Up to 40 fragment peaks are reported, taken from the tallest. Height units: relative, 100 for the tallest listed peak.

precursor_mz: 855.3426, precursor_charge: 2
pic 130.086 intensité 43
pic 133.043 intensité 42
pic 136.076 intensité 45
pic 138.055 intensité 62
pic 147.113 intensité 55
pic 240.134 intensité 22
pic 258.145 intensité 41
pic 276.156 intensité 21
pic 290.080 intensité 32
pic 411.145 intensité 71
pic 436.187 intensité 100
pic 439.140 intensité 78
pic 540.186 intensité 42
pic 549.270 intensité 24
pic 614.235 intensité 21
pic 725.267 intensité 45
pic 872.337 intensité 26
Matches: {"C(+39.99)GTHTGQFEC(+57.02)IC(+57.02)EK": "70%"}
Observed mass: 1708.671 Da
What each peak is:
  130.086 y(1)-NH3+
  133.043 imm(C(cam))
  147.113 y(1)+
  258.145 y(2)-H2O+
  276.156 y(2)+
  290.080 int(EC(+57.02))
  411.145 a(4)+
  436.187 y(3)+
  439.140 b(4)+
  540.186 b(5)+
  549.270 y(4)+
  725.267 b(7)+
  872.337 b(8)+

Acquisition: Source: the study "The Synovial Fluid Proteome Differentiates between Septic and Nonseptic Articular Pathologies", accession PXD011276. The sample under study is from Equus caballus. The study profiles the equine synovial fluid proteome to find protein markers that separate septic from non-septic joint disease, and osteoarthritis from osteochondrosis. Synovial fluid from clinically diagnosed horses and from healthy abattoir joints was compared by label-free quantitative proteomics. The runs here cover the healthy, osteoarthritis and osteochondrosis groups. Sample conditions: material: synovial fluid; health: osteoarthritis; extract: ProteoMiner low-abundance protein enrichment, on-bead tryptic digest. enzyme=trypsin. Instrument for these spectra: Q Exactive.